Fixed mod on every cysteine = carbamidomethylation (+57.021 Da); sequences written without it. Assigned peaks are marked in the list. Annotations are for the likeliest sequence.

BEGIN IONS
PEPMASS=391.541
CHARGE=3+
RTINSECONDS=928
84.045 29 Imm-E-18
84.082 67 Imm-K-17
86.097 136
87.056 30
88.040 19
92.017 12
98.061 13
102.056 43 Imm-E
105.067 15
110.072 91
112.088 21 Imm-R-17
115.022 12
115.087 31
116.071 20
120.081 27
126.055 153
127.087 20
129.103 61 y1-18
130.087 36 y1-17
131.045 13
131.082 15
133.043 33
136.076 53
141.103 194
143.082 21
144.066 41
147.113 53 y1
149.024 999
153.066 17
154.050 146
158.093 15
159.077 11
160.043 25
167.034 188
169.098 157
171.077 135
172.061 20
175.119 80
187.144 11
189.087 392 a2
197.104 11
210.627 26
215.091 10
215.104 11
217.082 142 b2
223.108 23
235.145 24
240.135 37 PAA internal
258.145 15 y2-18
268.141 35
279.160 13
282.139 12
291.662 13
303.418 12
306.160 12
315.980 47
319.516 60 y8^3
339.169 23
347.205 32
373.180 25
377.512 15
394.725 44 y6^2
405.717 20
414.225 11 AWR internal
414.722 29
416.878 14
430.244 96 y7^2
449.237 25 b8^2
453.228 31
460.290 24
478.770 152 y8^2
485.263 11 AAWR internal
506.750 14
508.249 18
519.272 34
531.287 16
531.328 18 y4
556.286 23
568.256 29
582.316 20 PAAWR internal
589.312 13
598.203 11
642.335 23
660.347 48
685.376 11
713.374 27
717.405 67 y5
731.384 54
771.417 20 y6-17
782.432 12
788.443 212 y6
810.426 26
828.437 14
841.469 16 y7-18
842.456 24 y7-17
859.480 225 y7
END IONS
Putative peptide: SEPAAWRVEK
ID confidence: 0.99
Not ruled out: none found
Molecular formula: C52H81N15O16 | Calculated monoisotopic mass: 1171.5986 Da | Intensity explained: 35% | From protein: Plastocyanin-like domain-containing protein (NITINOP_0723, A0A0S4KVS0) | Protein positions: 1417-1426 | Protein's organism: Candidatus Nitrospira | Measured neutral mass: 1171.601 Da

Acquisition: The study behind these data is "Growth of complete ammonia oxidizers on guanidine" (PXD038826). Sampled organism(s): Candidatus Nitrospira inopinata. Cells lysed in urea/thiourea, reduced with DTT, alkylated with iodoacetamide, trypsin digested, desalted on C18 ZipTips; nanoLC-MS on Q Exactive HF, Orbitrap MS 350-1550 m/z at 120,000 resolution. Peptides were generated by digestion with trypsin. Run on Q Exactive HF, fragmented with HCD.